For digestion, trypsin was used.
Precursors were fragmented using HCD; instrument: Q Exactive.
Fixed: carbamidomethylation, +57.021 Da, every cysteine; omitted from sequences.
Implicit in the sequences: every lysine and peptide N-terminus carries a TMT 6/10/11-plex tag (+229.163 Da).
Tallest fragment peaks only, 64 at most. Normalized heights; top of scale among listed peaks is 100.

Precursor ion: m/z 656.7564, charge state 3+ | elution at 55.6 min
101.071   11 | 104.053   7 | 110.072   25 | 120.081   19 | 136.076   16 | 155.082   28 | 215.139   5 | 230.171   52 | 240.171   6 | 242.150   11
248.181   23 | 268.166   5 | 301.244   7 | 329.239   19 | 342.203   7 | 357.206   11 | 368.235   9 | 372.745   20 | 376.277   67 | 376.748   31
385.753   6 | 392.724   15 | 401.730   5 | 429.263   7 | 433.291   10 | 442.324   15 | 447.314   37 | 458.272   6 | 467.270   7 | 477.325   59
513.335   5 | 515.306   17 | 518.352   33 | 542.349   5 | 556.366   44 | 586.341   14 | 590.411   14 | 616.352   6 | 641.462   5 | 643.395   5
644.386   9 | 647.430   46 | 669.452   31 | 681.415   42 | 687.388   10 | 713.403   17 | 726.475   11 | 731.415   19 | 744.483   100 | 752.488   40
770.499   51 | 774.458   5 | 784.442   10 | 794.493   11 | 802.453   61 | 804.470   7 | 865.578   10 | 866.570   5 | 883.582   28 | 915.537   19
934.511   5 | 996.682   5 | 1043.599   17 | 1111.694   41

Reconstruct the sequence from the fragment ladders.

Precursor m/z 656.7564, charge 3+, neutral mass 1967.247 Da.

The y-ion series, read from the C-terminus, with a start of 19.018 (water plus a proton):
y1 376.277: +357.259 = K(+229.16)
y2 477.325: +101.048 = T
y3 590.411: +113.086 = L/I
y4 647.430: +57.019 = G
y5 744.483: +97.053 = P
Last y -> MH+ (whole peptide): 1223.77 = an open gap

From a start of one proton (1.007), the b ions read from the N-terminal end:
b1 329.239: +328.232 = V with the terminal +229.16
b2 442.324: +113.085 = L/I
b3 556.366: +114.042 = N
b4 669.452: +113.086 = L/I
b5 770.499: +101.047 = T
b6 883.582: +113.083 = L/I
b8 1111.694: +228.112 = a mass that would fit D + L/I, or E + V, or M + P

Given the precursor mass, the b ion at 1111.694 and the y ion at 744.483 break bonds that are 113.08 apart: L/I

Putting the steps together: VLNLTL[gap 228.112]LPGLTK. This is not a full sequence. Mass does not tell L from I, so L stands for either.

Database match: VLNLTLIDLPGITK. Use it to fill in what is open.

228.112 Da is ID, whose residues add up to 228.111.
Calculated mass 1967.244 Da; observed 1967.247 Da.

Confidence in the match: 0.99
Assigned peaks: 155.082 = internal PG, 215.139 = internal LT, 230.171 = intact tag, 268.166 = internal LPG, 301.244 = a(1), 329.239 = b(1), 342.203 = internal LID, 372.745 = y(5)++, 376.277 = y(1), 442.324 = b(2), 477.325 = y(2), 556.366 = b(3), 590.411 = y(3), 647.430 = y(4), 669.452 = b(4), 726.475 = y(5)-H2O, 744.483 = y(5), 752.488 = b(5)-H2O, 770.499 = b(5), 865.578 = b(6)-H2O, 883.582 = b(6), 1111.694 = b(8)